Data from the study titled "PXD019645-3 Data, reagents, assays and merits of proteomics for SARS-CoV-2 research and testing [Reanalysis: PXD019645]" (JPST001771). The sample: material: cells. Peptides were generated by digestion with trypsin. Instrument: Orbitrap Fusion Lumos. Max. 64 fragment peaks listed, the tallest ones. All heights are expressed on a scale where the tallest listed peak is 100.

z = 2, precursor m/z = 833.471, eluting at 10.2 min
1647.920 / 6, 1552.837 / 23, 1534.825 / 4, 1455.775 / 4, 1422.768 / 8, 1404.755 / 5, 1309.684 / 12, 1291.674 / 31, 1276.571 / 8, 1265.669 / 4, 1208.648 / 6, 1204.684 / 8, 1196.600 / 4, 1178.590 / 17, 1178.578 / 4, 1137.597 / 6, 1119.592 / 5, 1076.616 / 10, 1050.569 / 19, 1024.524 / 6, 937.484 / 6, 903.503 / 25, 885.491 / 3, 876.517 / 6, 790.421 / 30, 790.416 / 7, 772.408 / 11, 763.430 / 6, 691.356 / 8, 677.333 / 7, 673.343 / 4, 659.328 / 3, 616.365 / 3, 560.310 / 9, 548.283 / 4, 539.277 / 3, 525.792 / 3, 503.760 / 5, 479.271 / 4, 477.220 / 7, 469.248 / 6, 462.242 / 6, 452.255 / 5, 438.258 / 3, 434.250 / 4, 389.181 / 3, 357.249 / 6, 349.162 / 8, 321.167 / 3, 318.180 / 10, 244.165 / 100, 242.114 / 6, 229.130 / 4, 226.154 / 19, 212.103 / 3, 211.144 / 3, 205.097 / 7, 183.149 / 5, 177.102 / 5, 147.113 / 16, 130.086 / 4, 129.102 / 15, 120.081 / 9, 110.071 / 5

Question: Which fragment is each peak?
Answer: immonium H 110.071; immonium F 120.081; y1-H2O+ 129.102; y1-NH3+ 130.086; y1+ 147.113; a2+ 183.149; b2+ 211.144; int PGG 212.103; y2-H2O+ 226.154; y2+ 244.165; int PGGH 349.162; y3+ 357.249; a5+ 434.250; b9++ 452.255; b5+ 462.242; int PGGHQ 477.220; b10++ 525.792; b11-H2O++ 560.310; y6+ 616.365; b7-H2O+ 673.343; b7+ 691.356; y7+ 763.430; b8-H2O+ 772.408; b8+ 790.421; y8+ 876.517; b9-H2O+ 885.491; b9+ 903.503; b10+ 1050.569; y10+ 1076.616; b11-H2O+ 1119.592; b11+ 1137.597; y11+ 1204.684; b12+ 1208.648; b13-H2O+ 1291.674; b13+ 1309.684; b14-H2O+ 1404.755; b14+ 1422.768; y14+ 1455.775; y15-H2O+ 1534.825; y15+ 1552.837

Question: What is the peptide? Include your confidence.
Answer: {"LPGGHQTVLFSATLPK": "99%"}

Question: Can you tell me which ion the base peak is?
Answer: Ion y2+ is the peak at m/z 244.165: the last 2 residues (PK), charge 1+.

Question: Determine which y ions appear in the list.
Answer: y1, y2, y3, y6, y7, y8, y10, y11, y14 and y15.

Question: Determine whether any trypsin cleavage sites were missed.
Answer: Missed cleavages: none.